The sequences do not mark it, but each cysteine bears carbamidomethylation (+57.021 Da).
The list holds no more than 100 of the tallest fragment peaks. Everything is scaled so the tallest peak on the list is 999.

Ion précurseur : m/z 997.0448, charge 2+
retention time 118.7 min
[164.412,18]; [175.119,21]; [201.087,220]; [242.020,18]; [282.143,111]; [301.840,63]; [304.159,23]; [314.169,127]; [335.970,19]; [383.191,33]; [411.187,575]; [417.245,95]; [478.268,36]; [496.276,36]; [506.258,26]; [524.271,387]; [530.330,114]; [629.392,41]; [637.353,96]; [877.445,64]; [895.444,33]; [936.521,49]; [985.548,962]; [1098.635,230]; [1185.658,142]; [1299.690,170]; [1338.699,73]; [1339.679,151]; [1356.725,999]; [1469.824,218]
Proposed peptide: [Gln->pyro-Glu]-QVAELIGNSLPQMVILER
How sure: 99%
Next best: n/a
Modified residues: cyclisation to pyroglutamate on the N-terminus
Chemical formula: C88H149N23O27S
Calculated mass: 1992.0714 Da
Mass error: +1.8 ppm
Matched intensity: 96%
Bond coverage: 13 of 17
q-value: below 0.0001
Observed mass: 1992.075 Da
Residues whose order the peaks leave open: Q1-A3, P11-M13
Peak annotations: y1 (175.119) | y2 (304.159) | y3 (417.245) | y4 (530.330) | y5 (629.392) | y8 (985.548) | y9 (1098.635) | y10 (1185.658) | y11 (1299.690) | y12 (1356.725) | y13 (1469.824) | b3 (282.143) | b4 (411.187) | b5 (524.271) | b6 (637.353) | b9 (895.444) | y12-H2O (1338.699) | y12-NH3 (1339.679) | b5-H2O (506.258) | b9-H2O (877.445) | a4 (383.191) | a5 (496.276) | int. AE (201.087) | int. AEL (314.169)

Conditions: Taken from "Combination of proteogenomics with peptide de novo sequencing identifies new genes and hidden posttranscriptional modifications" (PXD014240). Species of origin: Sordaria macrospora. Sample conditions: strain: R19027 (wild type); genotype: wild type; genome: PRJNA391581; material: mycelium; time: 7 days; medium: BMM liquid medium; method: trypsin digestion, pH 8. Digestion of the proteins employed trypsin.